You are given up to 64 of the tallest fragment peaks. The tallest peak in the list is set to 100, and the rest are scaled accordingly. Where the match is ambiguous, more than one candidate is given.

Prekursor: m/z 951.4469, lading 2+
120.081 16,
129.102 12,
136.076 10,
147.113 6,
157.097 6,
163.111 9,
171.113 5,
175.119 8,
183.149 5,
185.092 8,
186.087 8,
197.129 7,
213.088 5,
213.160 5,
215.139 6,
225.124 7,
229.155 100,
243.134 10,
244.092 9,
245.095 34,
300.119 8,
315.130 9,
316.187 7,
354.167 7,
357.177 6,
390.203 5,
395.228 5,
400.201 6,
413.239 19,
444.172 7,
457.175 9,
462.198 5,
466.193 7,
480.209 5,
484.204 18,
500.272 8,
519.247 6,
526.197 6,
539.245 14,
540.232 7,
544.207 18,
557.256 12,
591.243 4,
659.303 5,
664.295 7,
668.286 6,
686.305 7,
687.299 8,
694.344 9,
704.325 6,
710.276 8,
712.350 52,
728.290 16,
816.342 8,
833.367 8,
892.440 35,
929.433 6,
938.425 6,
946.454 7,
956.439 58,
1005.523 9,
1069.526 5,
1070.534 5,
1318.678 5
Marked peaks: 229.155 [y2 +PL], 316.187 [y3 +S], 413.239 [y4 +P], 500.272 [y5 +S], 712.350 [y7 +PD], 956.439 [y9 +PM[Oxidation]], 1069.526 [y10 +I], 243.134 [b2 +EL], 557.256 [b5 +ENA], 686.305 [b6 +E], 833.367 [b7 +F], 946.454 [b8 +I], 395.228 [y4-H2O], 694.344 [y7-H2O], 892.440 [y9-CH4SO], 938.425 [y9-H2O], 1005.523 [y10-CH4SO], 225.124 [b2-H2O], 354.167 [b3-H2O], 539.245 [b5-H2O], 540.232 [b5-NH3], 668.286 [b6-H2O], 816.342 [b7-NH3], 929.433 [b8-NH3], 215.139 [a2], 157.097 [int(SP-CO)], 185.092 [int(SP)], 186.087 [int(NA)], 213.088 [int(PD)], 244.092 [int(EN)], 245.095 [int(PM[Oxidation])], 300.119 [int(PDS)], 315.130 [int(ENA)], 357.177 [int(LEN)], 390.203 [int(EFI)], 444.172 [int(ENAE)], 457.175 [int(PM[Oxidation]PD)], 462.198 [int(NAEF)], 484.204 [int(PDSPS)], 544.207 [int(PM[Oxidation]PDS)], 120.081 [Imm-F], 1070.534 [y10 13C]
Suggested sequence: ELENAEFIPM[Oxidation]PDSPSPL (98%)
Modifications: oxidation on M10 | Theoretical neutral mass: 1900.8764 Da | Error: +1.5 ppm | Matched intensity: 79% | Backbone bonds with an ion: 10 of 16 | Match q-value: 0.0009 | Protein match: Serine/threonine-protein kinase Nek9 (NEK9, Q8TD19) | Neutral mass: 1900.879 Da | Order not shown by the fragments: E1-L2, E3-A5, P9-M10, P11-D12, P16-L17

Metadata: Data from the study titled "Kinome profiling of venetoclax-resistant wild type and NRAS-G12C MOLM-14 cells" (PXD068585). The sample was prepared from Homo sapiens. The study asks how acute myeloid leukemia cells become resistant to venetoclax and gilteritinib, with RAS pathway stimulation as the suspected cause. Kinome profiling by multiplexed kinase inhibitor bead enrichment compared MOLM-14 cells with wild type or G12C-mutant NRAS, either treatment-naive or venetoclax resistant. The sample: strain: MOLM-14; material: cells; genotype: NRAS G12C; extract: multiplexed kinase inhibitor bead enrichment. Proteolysis was carried out with trypsin. Acquired on Q Exactive HF with HCD.